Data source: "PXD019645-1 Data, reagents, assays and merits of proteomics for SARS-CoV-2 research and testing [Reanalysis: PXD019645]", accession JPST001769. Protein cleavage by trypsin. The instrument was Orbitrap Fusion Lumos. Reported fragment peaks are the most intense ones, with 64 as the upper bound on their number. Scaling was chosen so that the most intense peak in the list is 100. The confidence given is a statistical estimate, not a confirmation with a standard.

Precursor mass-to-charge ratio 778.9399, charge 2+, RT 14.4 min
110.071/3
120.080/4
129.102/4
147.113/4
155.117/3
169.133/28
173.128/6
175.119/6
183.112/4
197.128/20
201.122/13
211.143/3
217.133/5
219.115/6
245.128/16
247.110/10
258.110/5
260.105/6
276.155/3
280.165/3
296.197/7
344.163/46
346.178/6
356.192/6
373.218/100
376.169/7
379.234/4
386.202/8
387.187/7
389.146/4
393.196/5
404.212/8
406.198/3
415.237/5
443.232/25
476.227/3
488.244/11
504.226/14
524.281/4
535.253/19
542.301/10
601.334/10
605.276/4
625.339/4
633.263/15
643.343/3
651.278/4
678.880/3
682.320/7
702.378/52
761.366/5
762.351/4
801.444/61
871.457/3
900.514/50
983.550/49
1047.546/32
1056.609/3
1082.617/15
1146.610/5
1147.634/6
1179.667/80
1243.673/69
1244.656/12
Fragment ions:
169.133,int PV-CO
173.128,a2
175.119,y1
183.112,b2-H2O
197.128,int PV
201.122,b2
211.143,int IP
219.115,int VM[+15.9949]-CO
247.110,int VM[+15.9949]
296.197,b3-H2O
344.163,int PVM[+15.9949]
346.178,int VM[+15.9949]V
356.192,y3-NH3
373.218,y3
443.232,int PVM[+15.9949]V
488.244,y4
524.281,y9++
542.301,int PVM[+15.9949]VV
601.334,y5
643.343,int PVM[+15.9949]VVT
678.880,y12++
702.378,y6
801.444,y7
900.514,y8
983.550,y9-CH4SO
1047.546,y9
1082.617,y10-CH4SO
1146.610,y10
1179.667,y11-CH4SO
1243.673,y11
Proposed sequence: LSIPVM[+15.9949]VVTLDPTR
Match confidence: very high
Alternatives: none close
Mods: oxidation on M6; Theoretical neutral mass: 1555.8644 Da; Precursor error: +0.6 ppm; Bonds covered: 11 of 13; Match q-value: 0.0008; Precursor neutral mass: 1555.865 Da